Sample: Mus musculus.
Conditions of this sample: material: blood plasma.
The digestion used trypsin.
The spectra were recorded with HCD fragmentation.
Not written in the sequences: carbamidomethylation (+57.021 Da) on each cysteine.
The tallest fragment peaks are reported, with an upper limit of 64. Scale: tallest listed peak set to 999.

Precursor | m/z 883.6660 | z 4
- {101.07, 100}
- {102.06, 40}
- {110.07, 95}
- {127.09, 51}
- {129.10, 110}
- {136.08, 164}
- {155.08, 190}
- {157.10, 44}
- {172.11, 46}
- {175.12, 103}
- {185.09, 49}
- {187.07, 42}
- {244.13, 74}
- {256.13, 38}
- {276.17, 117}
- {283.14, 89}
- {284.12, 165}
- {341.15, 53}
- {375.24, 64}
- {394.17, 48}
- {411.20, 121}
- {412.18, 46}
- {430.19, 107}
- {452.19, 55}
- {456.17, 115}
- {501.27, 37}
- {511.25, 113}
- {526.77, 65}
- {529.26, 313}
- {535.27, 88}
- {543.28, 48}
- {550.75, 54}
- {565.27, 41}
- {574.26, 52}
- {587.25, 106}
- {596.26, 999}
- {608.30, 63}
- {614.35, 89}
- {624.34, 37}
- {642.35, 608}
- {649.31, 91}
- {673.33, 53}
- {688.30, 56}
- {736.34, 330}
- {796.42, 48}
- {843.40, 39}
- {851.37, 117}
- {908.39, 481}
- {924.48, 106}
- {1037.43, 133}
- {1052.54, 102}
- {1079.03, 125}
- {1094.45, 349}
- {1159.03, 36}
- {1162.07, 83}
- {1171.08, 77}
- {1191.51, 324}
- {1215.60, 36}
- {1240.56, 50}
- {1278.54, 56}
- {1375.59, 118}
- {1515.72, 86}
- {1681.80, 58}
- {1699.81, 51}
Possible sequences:
1. ADDKVLPGQQYVYVLH[Oxidation]ANEPSPGEGDSNCVTR | moderate, 65%
2. something else | very low, 35%
Peak identities:
- {101.07, 100} imm. Q
- {102.06, 40} imm. E
- {110.07, 95} imm. H
- {127.09, 51} internal PG-CO
- {129.10, 110} n/a
- {136.08, 164} imm. Y
- {155.08, 190} internal PG
- {157.10, 44} internal PS-CO
- {172.11, 46} n/a
- {175.12, 103} y1
- {185.09, 49} internal PS
- {187.07, 42} b2
- {244.13, 74} internal DK
- {256.13, 38} b5-H2O++
- {276.17, 117} y2
- {283.14, 89} internal PGQ
- {284.12, 165} internal PGE
- {341.15, 53} internal NEP
- {375.24, 64} y3
- {394.17, 48} n/a
- {411.20, 121} internal PGQQ
- {412.18, 46} b4-H2O
- {430.19, 107} b4
- {452.19, 55} n/a
- {456.17, 115} internal PGEGD
- {501.27, 37} a5
- {511.25, 113} b5-H2O
- {526.77, 65} b10++
- {529.26, 313} b5
- {535.27, 88} y4
- {543.28, 48} n/a
- {550.75, 54} n/a
- {565.27, 41} n/a
- {574.26, 52} internal PGQQY
- {587.25, 106} y11-H2O++
- {596.26, 999} y11++
- {608.30, 63} b11++
- {614.35, 89} a6
- {624.34, 37} b6-H2O
- {642.35, 608} b6
- {649.31, 91} y5
- {673.33, 53} internal PGQQYV
- {688.30, 56} y13++
- {736.34, 330} y6
- {796.42, 48} b8
- {843.40, 39} n/a
- {851.37, 117} y7
- {908.39, 481} y8
- {924.48, 106} b9
- {1037.43, 133} y9
- {1052.54, 102} b10
- {1079.03, 125} b19++
- {1094.45, 349} y10
- {1159.03, 36} y21++
- {1162.07, 83} b21-H2O++
- {1171.08, 77} b21++
- {1191.51, 324} y11
- {1215.60, 36} b11
- {1240.56, 50} y22++
- {1278.54, 56} y12
- {1375.59, 118} y13
- {1515.72, 86} n/a
- {1681.80, 58} n/a
- {1699.81, 51} n/a